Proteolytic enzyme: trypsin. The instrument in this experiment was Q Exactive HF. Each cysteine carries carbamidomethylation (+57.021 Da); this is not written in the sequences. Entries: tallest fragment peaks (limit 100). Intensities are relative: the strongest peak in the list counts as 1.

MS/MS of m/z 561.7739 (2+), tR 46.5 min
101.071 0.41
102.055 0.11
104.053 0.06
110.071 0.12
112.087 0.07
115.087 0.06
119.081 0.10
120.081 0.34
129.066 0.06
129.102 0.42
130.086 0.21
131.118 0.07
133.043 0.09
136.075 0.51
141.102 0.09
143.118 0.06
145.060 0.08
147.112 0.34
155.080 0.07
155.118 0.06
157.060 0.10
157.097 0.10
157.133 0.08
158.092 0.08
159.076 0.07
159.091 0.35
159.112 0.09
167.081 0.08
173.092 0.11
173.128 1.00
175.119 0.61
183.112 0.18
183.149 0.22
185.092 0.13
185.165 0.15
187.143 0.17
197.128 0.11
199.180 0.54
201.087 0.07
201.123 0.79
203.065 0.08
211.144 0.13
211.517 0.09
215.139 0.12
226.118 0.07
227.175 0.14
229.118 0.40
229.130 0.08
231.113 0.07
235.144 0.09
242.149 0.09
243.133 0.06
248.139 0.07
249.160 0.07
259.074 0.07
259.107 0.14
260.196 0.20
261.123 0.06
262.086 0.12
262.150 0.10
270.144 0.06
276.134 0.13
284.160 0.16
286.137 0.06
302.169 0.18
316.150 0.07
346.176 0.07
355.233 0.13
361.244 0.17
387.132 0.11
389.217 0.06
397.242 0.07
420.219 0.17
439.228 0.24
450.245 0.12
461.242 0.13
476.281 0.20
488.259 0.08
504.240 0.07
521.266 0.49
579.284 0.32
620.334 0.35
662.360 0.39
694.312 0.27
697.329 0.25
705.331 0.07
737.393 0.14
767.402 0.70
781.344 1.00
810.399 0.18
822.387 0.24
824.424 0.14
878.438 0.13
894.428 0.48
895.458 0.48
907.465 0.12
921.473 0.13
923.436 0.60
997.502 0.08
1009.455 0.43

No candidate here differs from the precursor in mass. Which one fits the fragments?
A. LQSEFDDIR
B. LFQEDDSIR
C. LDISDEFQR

The answer is C, LDISDEFQR.

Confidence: high, 99%
Fragment ions: 101.071 [immonium Q], 102.055 [immonium E], 112.087 [immonium R-NH3], 120.081 [immonium F], 158.092 [y1-NH3], 175.119 [y1], 201.123 [a2], 229.118 [b2], 316.150 [int DIS], 450.245 [y3], 579.284 [y4], 694.312 [y5], 781.344 [y6], 894.428 [y7], 1009.455 [y8]
Probably mixed in: LLQFVTGTSR/2 at m/z 561.32, with 227.175 [b2], 262.150 [y2], 355.233 [b3], 420.219 [y4], 521.266 [y5], 620.334 [y6], 767.402 [y7], 895.458 [y8]